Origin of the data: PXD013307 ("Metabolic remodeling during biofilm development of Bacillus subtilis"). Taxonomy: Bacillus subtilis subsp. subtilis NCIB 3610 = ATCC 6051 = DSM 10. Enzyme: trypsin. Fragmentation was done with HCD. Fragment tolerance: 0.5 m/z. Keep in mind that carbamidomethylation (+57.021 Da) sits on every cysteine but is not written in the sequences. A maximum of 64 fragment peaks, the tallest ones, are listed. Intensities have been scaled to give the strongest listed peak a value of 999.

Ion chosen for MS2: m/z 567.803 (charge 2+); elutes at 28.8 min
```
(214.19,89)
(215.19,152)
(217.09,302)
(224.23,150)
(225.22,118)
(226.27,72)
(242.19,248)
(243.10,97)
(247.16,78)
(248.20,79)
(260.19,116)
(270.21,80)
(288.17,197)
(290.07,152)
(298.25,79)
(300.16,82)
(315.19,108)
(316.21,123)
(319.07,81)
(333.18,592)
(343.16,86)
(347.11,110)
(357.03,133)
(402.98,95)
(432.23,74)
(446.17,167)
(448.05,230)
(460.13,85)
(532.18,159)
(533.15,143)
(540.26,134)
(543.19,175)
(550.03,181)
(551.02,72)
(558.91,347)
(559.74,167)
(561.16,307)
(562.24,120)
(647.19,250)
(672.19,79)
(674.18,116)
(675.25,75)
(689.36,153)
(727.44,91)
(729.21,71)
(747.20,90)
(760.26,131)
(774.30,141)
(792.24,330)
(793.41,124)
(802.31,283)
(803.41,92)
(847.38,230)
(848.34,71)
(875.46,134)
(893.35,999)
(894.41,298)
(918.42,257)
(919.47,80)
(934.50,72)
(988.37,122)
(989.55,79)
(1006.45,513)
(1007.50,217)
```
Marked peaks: y2 333.18, y3 446.17, y4^2+ 288.17, y6 792.24, y7 893.35, y8 1006.45, b2 242.19, b3 343.16, b6 689.36, b7 802.31, b8 988.37, b5-17 543.19, b6-17 672.19, a2 214.19, a3 315.19, prec-18^2+ 558.91, y6 isotope 793.41, b7 isotope 803.41, y7 isotope 894.41, b8 isotope 989.55, y8 isotope 1007.50
Assignment: KLTGCEIWK
Chance of being right: 99%
Mods: only the fixed ones
Share of listed intensity explained: 49%
Protein: N-(5'-phosphoribosyl)anthranilate isomerase (trpF, P20167)
Neutral mass: 1133.591 Da